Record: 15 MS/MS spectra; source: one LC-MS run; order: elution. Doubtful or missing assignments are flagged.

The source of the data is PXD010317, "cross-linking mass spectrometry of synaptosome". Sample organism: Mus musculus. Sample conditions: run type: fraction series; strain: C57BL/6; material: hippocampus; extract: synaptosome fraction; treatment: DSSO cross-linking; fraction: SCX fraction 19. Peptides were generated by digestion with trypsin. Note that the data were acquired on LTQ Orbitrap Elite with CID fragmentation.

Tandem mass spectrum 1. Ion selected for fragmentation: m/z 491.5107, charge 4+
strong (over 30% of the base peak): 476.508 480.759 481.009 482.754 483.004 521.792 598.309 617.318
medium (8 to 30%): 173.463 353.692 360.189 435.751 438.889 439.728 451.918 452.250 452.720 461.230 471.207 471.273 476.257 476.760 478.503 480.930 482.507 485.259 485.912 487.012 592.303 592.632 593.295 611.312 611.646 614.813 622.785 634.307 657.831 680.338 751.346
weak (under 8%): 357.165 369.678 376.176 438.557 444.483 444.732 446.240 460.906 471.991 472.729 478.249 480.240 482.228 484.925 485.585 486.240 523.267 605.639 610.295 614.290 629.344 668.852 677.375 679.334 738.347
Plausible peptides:
  LGSQHSPGR[Deamidated]TASLNQRPR (less likely)
Assigned peaks:
m/z 435.751: y7^2+
m/z 451.918: y12^3+
m/z 452.250: y12^3+ isotope
m/z 452.720: b9-17^2+
m/z 461.230: b9^2+
m/z 471.273: y8^2+
m/z 480.930: y13^3+
m/z 487.012: precursor-18^4+
m/z 521.792: y9^2+
m/z 523.267: b5
m/z 598.309: y16^3+
m/z 610.295: b6
m/z 617.318: y17^3+
m/z 668.852: y12-17^2+
m/z 677.375: y12^2+

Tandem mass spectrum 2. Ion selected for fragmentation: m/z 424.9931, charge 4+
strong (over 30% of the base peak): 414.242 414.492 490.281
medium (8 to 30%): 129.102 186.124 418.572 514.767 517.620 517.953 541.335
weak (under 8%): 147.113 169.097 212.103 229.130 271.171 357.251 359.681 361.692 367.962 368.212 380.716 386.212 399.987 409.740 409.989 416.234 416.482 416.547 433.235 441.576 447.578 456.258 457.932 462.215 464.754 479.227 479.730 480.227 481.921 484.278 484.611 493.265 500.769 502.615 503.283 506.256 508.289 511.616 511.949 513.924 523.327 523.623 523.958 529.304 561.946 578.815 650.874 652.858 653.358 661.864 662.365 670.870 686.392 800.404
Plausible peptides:
  [Carbamyl]-GKPASRPQYKPSPLK (about even)
  GK[Carbamyl]PASRPQYKPSPLK (less likely)
The peaks do not settle the modification site.
Assigned peaks, assuming the first:
m/z 129.102: y1-18
m/z 147.113: y1
m/z 169.097: internal PA
m/z 212.103: b2-17
m/z 229.130: b2
m/z 271.171: y5^2+
m/z 357.251: y3
m/z 367.962: y13^4+
m/z 368.212: y13^4+ isotope
m/z 386.212: b10^3+
m/z 399.987: y14^4+
m/z 433.235: b8^2+
m/z 447.578: b12^3+
m/z 457.932: y12^3+
m/z 490.281: y13^3+
m/z 506.256: b9-17^2+
m/z 514.767: b9^2+
m/z 517.620: b14^3+
m/z 517.953: b14^3+ isotope
m/z 523.327: y5-18
m/z 529.304: y9^2+
m/z 541.335: y5
m/z 578.815: b10^2+
m/z 650.874: y11^2+
m/z 686.392: y12^2+

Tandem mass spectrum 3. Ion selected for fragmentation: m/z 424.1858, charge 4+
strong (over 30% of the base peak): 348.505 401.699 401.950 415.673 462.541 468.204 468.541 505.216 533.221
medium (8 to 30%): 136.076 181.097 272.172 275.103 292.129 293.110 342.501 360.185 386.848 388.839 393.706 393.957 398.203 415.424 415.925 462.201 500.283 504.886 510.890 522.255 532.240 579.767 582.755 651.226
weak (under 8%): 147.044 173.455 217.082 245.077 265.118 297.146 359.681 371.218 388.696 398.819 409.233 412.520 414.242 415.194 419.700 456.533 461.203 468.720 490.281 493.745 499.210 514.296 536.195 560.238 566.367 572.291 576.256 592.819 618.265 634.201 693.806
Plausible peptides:
  YQDEDGPHDHS[Formyl]LPR (highly likely)
Monoisotopic mass: 1692.7128 Da
Precursor mass error: +0.7 ppm
Matched intensity: 45%
Backbone bonds with an ion: 8 of 13
Protein match: Disks large homolog 2 (Dlg2, Q91XM9)
Protein's organism: Mus musculus
Assigned peaks:
m/z 136.076: imm(Y)
m/z 272.172: y2
m/z 275.103: b2-17
m/z 292.129: b2
m/z 297.146: y7^3+
m/z 348.505: y9^3+
m/z 386.848: y10^3+
m/z 398.819: b10^3+
m/z 468.204: y12^3+
m/z 468.541: y12^3+ isotope
m/z 493.745: y8^2+
m/z 500.283: y4
m/z 510.890: y13^3+
m/z 522.255: y9^2+
m/z 536.195: b4
m/z 579.767: y10^2+
m/z 634.201: b5-17
m/z 651.226: b5

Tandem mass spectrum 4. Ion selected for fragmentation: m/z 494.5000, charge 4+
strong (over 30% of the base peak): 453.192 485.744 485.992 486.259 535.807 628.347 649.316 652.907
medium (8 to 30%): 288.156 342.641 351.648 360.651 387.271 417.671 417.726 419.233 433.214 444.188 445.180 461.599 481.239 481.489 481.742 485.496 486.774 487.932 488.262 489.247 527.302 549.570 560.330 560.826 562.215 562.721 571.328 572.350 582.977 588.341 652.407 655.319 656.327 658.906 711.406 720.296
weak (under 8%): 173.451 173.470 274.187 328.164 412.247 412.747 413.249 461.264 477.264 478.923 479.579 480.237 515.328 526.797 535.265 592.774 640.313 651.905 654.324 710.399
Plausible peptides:
  ERSMSENAVRQN[Deamidated]GQLVR (more likely than not)
Assigned peaks:
m/z 274.187: y2
m/z 351.648: b6-18^2+
m/z 360.651: b6^2+
m/z 387.271: y3
m/z 417.671: b7^2+
m/z 419.233: y11^3+
m/z 444.188: b8-18^2+
m/z 453.192: b8^2+
m/z 515.328: y4
m/z 535.807: y9^2+
m/z 571.328: y10^2+
m/z 572.350: y5
m/z 628.347: y11^2+
m/z 720.296: b6

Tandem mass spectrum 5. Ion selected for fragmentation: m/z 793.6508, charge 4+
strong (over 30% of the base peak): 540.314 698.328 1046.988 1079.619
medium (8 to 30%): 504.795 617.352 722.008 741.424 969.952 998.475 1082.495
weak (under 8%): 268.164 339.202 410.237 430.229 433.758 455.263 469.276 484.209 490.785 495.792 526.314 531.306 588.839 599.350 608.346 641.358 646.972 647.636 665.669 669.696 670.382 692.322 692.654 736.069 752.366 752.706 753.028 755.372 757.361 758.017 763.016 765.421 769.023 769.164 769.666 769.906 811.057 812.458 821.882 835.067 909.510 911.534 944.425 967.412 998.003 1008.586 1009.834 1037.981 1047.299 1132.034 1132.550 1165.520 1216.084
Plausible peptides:
  KKAEAAAAPAVAPGPAQPGHVSPTPATTS[Phospho]PGEK (about even)
  KKAEAAAAPAVAPGPAQPGHVSPTPATT[Phospho]SPGEK (less likely)
  KKAEAAAAPAVAPGPAQPGHVSPTPAT[Phospho]TSPGEK (less likely)
The peaks do not settle the modification site.
Protein match: Numb-like protein (Numbl, O08919)
Protein's organism: Mus musculus
Assigned peaks, assuming the first:
m/z 268.164: internal PAV
m/z 339.202: internal APAV
m/z 430.229: y4
m/z 455.263: b10^2+
m/z 484.209: y9^2+
m/z 495.792: b11-18^2+
m/z 504.795: b11^2+
m/z 531.306: b12-18^2+
m/z 540.314: b12^2+
m/z 588.839: b13^2+
m/z 599.350: b6
m/z 608.346: b14-18^2+
m/z 617.352: b14^2+
m/z 646.972: y19^3+
m/z 669.696: b22^3+
m/z 670.382: b7
m/z 698.328: y21^3+
m/z 722.008: y22^3+
m/z 741.424: b8
m/z 765.421: b17^2+
m/z 769.164: precursor-98^4+
m/z 811.057: y25^3+
m/z 821.882: y16^2+
m/z 909.510: b10
m/z 967.412: y9
m/z 969.952: y19^2+
m/z 998.003: y21-98^2+
m/z 998.475: y20^2+
m/z 1008.586: b11
m/z 1037.981: y21-18^2+
m/z 1046.988: y21^2+
m/z 1079.619: b12
m/z 1082.495: y22^2+
m/z 1132.034: y23^2+
m/z 1165.520: y11
m/z 1216.084: y25^2+

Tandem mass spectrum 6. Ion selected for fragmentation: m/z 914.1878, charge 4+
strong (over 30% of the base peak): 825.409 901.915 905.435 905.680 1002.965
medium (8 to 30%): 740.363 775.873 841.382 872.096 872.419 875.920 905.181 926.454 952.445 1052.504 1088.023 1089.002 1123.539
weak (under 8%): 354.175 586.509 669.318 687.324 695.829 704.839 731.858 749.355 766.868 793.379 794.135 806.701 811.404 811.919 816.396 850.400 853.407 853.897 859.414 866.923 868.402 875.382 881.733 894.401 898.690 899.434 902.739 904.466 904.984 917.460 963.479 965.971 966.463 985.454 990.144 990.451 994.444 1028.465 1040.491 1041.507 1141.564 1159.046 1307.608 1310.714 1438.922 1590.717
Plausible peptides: unknown

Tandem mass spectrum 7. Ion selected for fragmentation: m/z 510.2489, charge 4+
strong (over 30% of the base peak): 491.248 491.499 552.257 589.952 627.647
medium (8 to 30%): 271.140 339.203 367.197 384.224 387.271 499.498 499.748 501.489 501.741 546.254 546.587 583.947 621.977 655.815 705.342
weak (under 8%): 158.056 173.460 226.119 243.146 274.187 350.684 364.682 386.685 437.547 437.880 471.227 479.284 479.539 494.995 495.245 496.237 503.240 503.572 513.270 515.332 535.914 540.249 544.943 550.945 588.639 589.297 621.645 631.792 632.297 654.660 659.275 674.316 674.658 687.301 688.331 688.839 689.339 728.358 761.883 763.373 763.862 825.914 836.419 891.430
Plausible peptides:
  [Carbamyl]-NILENTPENHPDHSHLK (less likely)
Assigned peaks:
m/z 158.056: b1
m/z 243.146: a2
m/z 271.140: b2
m/z 367.197: b3-17
m/z 384.224: b3
m/z 437.547: y11^3+
m/z 437.880: y11^3+ isotope
m/z 471.227: y12^3+
m/z 496.237: b4-17
m/z 513.270: b4
m/z 552.257: y14^3+
m/z 589.952: y15^3+
m/z 627.647: y16^3+
m/z 655.815: y11^2+
m/z 728.358: b6

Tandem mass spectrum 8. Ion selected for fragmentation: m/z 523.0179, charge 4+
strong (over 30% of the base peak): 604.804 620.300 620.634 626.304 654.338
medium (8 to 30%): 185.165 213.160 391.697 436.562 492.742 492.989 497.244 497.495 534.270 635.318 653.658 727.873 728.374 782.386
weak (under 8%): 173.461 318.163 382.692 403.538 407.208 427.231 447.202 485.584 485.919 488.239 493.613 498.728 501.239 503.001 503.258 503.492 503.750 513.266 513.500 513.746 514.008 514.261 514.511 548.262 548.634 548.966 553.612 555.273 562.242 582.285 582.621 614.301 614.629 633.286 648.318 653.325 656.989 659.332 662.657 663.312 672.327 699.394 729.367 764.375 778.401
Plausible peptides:
  LVNSSAHREDVVFTC[Carbamidomethyl]QVK (highly likely)
Monoisotopic mass: 2088.0422 Da
Precursor mass error: +0.1 ppm
Matched intensity: 47%
Backbone bonds with an ion: 8 of 17
Termini: one end was not made by the enzyme
Assigned peaks:
m/z 185.165: a2
m/z 213.160: b2
m/z 318.163: y5^2+
m/z 382.692: y6-18^2+
m/z 391.697: y6^2+
m/z 403.538: b11^3+
m/z 436.562: b12^3+
m/z 485.584: b13^3+
m/z 485.919: b13^3+ isotope
m/z 534.270: y4
m/z 555.273: b10^2+
m/z 604.804: b11^2+
m/z 626.304: y16^3+
m/z 635.318: y5
m/z 648.318: b17^3+
m/z 654.338: b12^2+
m/z 659.332: y17^3+
m/z 727.873: b13^2+
m/z 728.374: b13^2+ isotope
m/z 764.375: y6-18
m/z 778.401: b14^2+
m/z 782.386: y6

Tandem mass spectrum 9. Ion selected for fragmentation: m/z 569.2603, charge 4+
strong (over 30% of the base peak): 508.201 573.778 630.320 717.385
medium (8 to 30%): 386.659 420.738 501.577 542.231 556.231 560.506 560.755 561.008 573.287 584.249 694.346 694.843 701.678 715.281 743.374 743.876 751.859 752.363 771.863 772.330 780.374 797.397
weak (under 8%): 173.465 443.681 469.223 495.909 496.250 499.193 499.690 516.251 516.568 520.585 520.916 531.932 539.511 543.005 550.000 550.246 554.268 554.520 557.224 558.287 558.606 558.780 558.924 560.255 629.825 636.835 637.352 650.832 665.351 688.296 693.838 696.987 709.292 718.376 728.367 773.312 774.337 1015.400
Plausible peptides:
  HM[Oxidation]ALDMGNEIDTQN[Deamidated]RQIDR (about even)
  HM[Oxidation]ALDMGNEIDTQ[Deamidated]NRQIDR (less likely)
  HM[Oxidation]ALDMGNEIDTQNRQ[Deamidated]IDR (less likely)
The peaks do not settle the modification site.
Protein match: Synaptosomal-associated protein 25 (Snap25, P60879)
Protein's organism: Mus musculus
Assigned peaks, assuming the first:
m/z 386.659: b7^2+
m/z 443.681: b8^2+
m/z 469.223: b4
m/z 499.193: b9-18^2+
m/z 499.690: b9-17^2+
m/z 501.577: y12^3+
m/z 508.201: b9^2+
m/z 520.585: y13^3+
m/z 520.916: y13^3+ isotope
m/z 556.231: b10-17^2+
m/z 573.778: y9^2+
m/z 584.249: b5
m/z 630.320: y10^2+
m/z 694.843: y11^2+
m/z 751.859: y12^2+
m/z 752.363: y12^2+ isotope
m/z 771.863: y13-17^2+
m/z 780.374: y13^2+
m/z 1015.400: b9

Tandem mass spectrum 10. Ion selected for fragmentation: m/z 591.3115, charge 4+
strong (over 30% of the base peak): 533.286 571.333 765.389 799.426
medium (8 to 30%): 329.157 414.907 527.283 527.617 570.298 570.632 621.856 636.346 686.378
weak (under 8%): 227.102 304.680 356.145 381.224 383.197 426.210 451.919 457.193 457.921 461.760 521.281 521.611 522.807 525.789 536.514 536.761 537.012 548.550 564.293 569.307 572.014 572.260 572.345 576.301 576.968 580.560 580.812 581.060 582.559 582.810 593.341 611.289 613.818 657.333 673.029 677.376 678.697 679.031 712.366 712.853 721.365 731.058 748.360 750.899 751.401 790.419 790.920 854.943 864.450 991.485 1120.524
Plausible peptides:
  [Carbamyl]-ERPPIEPEETPPRPSLYRR (more likely than not)
Assigned peaks:
m/z 227.102: internal EP
m/z 329.157: b2
m/z 356.145: internal EPE
m/z 381.224: y9^3+
m/z 383.197: b6^2+
m/z 414.907: y10^3+
m/z 426.210: b3
m/z 457.193: internal PEET
m/z 457.921: y11^3+
m/z 522.807: y8^2+
m/z 533.286: y13^3+
m/z 571.333: y9^2+
m/z 576.301: y14^3+
m/z 611.289: b10^2+
m/z 621.856: y10^2+
m/z 636.346: b5
m/z 677.376: y5-17
m/z 678.697: y17^3+
m/z 679.031: y17^3+ isotope
m/z 686.378: y11^2+
m/z 748.360: b6-17
m/z 750.899: y12^2+
m/z 751.401: y12^2+ isotope
m/z 765.389: b6
m/z 790.419: y13-18^2+
m/z 790.920: y13-17^2+
m/z 799.426: y13^2+
m/z 854.943: y14-18^2+
m/z 991.485: b8
m/z 1120.524: b9

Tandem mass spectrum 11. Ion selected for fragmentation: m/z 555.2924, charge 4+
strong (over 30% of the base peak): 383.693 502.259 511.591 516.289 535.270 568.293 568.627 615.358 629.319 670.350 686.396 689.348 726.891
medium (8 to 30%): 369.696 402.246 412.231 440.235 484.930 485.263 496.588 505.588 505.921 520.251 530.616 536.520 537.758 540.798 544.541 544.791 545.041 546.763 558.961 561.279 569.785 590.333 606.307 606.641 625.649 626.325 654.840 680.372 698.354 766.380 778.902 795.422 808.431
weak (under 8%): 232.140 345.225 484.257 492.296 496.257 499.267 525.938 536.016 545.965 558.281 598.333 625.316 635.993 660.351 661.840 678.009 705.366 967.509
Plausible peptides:
  [Carbamyl]-RINMAHLC[Carbamidomethyl]VIGSHAVNGVAR (about even)
Assigned peaks:
m/z 345.225: y3
m/z 383.693: b6^2+
m/z 402.246: y4
m/z 412.231: y8^2+
m/z 440.235: b7^2+
m/z 484.257: y10^2+
m/z 484.930: y14^3+
m/z 485.263: y14^3+ isotope
m/z 499.267: y5-17
m/z 511.591: b13^3+
m/z 516.289: y5
m/z 520.251: b8^2+
m/z 530.616: y15^3+
m/z 535.270: b14^3+
m/z 540.798: y11^2+
m/z 558.281: b4
m/z 568.293: b15^3+
m/z 568.627: b15^3+ isotope
m/z 569.785: b9^2+
m/z 590.333: y12^2+
m/z 598.333: y6-17
m/z 606.307: b16^3+
m/z 606.641: b16^3+ isotope
m/z 615.358: y6
m/z 625.316: b17^3+
m/z 625.649: b17^3+ isotope
m/z 626.325: b10^2+
m/z 629.319: b5
m/z 635.993: y18^3+
m/z 654.840: b11^2+
m/z 661.840: y13-17^2+
m/z 670.350: y13^2+
m/z 686.396: y7
m/z 689.348: b12-18^2+
m/z 698.354: b12^2+
m/z 726.891: y14^2+
m/z 766.380: b6
m/z 795.422: y15^2+
m/z 967.509: y10

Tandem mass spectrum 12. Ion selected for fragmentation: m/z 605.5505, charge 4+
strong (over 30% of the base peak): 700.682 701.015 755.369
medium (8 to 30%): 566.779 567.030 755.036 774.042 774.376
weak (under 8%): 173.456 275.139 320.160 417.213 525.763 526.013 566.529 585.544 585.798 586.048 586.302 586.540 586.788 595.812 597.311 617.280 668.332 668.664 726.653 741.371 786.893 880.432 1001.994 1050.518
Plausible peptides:
  VGYPPFWDEDQHRLYQQIK (highly likely)
Monoisotopic mass: 2418.1757 Da
Precursor mass error: -1.1 ppm
Matched intensity: 94%
Backbone bonds with an ion: 5 of 18
Termini: one end was not made by the enzyme
Assigned peaks:
m/z 320.160: b3
m/z 417.213: b4
m/z 525.763: y16^4+
m/z 526.013: y16^4+ isotope
m/z 566.529: y17^4+
m/z 566.779: y17^4+ isotope
m/z 567.030: y17^4+ 2nd isotope
m/z 668.332: y15^3+
m/z 668.664: y15^3+ isotope
m/z 700.682: y16^3+
m/z 701.015: y16^3+ isotope
m/z 755.036: y17^3+
m/z 755.369: y17^3+ isotope
m/z 774.042: y18^3+
m/z 774.376: y18^3+ isotope
m/z 786.893: y12^2+
m/z 1001.994: y15^2+
m/z 1050.518: y16^2+

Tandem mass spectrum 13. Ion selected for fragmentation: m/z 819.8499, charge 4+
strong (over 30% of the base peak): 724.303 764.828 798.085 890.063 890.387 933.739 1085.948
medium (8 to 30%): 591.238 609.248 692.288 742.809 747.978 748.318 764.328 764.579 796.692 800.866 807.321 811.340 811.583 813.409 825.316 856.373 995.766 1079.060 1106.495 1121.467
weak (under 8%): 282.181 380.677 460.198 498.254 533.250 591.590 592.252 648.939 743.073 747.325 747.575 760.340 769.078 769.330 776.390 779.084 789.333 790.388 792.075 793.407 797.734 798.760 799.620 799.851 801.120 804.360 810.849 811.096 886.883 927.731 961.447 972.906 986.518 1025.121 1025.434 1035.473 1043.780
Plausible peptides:
  FGSWMTDPLAPEGDNRVW[Dioxidation]YM[Oxidation]DGYHNNR (less likely)
Assigned peaks:
m/z 282.181: internal PLA
m/z 380.677: y6^2+
m/z 460.198: b4-18
m/z 591.238: b5-18
m/z 591.590: y13^3+
m/z 609.248: b5
m/z 648.939: y15^3+
m/z 692.288: b6-18
m/z 724.303: y17^3+
m/z 742.809: y11-18^2+
m/z 747.978: y18^3+
m/z 748.318: y18^3+ isotope
m/z 760.340: y6
m/z 807.321: b7-18
m/z 825.316: b7
m/z 856.373: y21^3+
m/z 886.883: y13^2+
m/z 890.063: y22^3+
m/z 933.739: y23^3+
m/z 972.906: y15^2+
m/z 995.766: y24^3+
m/z 1035.473: b9
m/z 1043.780: y26^3+
m/z 1085.948: y17^2+
m/z 1106.495: b10
m/z 1121.467: y18^2+

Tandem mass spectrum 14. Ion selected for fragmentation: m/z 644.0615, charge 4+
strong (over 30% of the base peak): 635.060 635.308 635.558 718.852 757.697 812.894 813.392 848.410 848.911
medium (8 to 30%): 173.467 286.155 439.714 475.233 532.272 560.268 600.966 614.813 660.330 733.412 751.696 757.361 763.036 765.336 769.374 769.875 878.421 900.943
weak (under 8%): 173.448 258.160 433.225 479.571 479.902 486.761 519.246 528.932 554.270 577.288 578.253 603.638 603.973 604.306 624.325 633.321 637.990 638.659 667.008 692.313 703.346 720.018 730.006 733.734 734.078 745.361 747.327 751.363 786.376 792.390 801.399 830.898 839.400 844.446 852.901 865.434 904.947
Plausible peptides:
  VWFGGSMLASTPEFYQVC[Carbamidomethyl]HTKK (highly likely)
Monoisotopic mass: 2572.2243 Da
Precursor mass error: -2.9 ppm
Matched intensity: 37%
Backbone bonds with an ion: 8 of 21
Protein match: Actin-related protein 3 (Actr3, Q99JY9)
Protein's organism: Mus musculus
Termini: one end was not made by the enzyme
Assigned peaks:
m/z 258.160: a2
m/z 286.155: b2
m/z 433.225: b3
m/z 479.571: y11^3+
m/z 479.902: y11^3+ isotope
m/z 532.272: y8^2+
m/z 603.638: y15^3+
m/z 603.973: y15^3+ isotope
m/z 604.306: y15^3+ 2nd isotope
m/z 718.852: y11^2+
m/z 747.327: b7-18
m/z 765.336: b7
m/z 769.374: y12^2+
m/z 769.875: y12^2+ isotope
m/z 812.894: y13^2+
m/z 813.392: y13^2+ isotope
m/z 839.400: y14-18^2+
m/z 848.410: y14^2+
m/z 848.911: y14^2+ isotope
m/z 878.421: b8
m/z 904.947: y15^2+

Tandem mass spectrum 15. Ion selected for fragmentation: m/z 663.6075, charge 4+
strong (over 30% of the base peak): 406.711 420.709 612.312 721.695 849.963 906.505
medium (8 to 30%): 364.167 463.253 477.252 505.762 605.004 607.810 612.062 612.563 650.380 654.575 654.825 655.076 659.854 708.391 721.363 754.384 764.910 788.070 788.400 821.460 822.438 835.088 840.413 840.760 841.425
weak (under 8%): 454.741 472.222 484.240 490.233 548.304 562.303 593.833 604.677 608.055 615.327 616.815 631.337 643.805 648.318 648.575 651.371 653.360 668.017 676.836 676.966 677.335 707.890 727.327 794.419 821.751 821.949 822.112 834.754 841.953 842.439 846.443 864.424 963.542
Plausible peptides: no reliable match